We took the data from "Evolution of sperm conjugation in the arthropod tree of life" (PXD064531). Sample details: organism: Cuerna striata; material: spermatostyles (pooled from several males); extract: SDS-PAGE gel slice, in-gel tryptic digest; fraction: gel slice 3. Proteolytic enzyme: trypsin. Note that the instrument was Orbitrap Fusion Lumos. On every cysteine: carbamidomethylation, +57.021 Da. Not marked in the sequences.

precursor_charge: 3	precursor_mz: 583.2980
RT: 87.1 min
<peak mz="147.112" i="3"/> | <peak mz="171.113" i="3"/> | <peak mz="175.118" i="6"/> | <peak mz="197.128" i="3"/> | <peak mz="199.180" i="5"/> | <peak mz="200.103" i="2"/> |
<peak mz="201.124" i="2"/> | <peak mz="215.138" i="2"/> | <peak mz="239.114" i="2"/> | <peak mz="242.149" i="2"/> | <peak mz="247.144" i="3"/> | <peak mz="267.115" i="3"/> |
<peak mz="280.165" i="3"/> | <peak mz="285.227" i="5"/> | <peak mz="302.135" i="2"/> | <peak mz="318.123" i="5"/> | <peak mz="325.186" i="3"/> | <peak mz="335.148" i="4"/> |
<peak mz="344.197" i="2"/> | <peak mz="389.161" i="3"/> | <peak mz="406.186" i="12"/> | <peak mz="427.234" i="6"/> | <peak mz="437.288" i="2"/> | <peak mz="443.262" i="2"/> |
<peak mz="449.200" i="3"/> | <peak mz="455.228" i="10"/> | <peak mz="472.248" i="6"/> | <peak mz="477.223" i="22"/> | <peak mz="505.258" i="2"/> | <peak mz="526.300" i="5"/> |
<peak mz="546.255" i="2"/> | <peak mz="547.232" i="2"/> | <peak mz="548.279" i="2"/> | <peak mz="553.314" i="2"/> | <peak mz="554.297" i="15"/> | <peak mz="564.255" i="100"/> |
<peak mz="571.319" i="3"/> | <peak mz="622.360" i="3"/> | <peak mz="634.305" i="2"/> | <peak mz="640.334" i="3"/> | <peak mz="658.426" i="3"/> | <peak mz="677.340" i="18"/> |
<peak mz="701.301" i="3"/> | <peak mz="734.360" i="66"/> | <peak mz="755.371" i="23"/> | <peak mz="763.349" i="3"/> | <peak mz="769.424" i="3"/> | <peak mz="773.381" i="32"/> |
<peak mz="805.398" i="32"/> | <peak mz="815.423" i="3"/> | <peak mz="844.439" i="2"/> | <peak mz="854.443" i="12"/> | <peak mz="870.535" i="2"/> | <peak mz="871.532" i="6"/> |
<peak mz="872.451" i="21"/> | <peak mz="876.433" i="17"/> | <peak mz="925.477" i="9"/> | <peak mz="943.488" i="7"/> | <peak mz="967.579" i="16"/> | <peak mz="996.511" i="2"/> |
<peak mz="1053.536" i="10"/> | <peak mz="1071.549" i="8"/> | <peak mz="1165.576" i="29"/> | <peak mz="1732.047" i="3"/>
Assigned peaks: y1 = 175.118 | y2 = 335.148 | y3 = 406.186 | y4 = 477.223 | y4(2+) = 239.114 | y5 = 564.255 | y6 = 677.340 | y7 = 734.360 | y8 = 805.398 | y9 = 876.433 | b3 = 325.186 | b5 = 571.319 | b7 = 773.381 | b8 = 872.451 | b9 = 943.488 | b11 = 1071.549 | y2-17 = 318.123 | y3-17 = 389.161 | y5-17 = 547.232 | b4-17 = 455.228 | b5-18 = 553.314 | b5-17 = 554.297 | b7-18 = 755.371 | b8-18 = 854.443 | b9-18 = 925.477 | b10-18 = 996.511 | b11-18 = 1053.536 | VA internal = 171.113 | PV internal = 197.128 | AAG internal = 200.103 | IS internal = 201.124 | VAA internal = 242.149 | VF internal = 247.144 | VSD internal = 302.135 | PVF internal = 344.197 | PVFV internal = 443.262 | FVSD internal = 449.200
Proposed sequence: QPVFVSDVAAGISAACR
Match probability: 0.99
Close rivals: none close
Modifications: only the fixed ones
Calculated mass: 1746.8723 Da
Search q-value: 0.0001
Protein: NAD-dependent epimerase/dehydratase domain-containing protein (g.19243, A0A1B6ETV5)
Protein positions: 10-26
Observed mass: 1746.872 Da
Residues whose order the peaks leave open: Q1-V3, F4-V5, S6-D7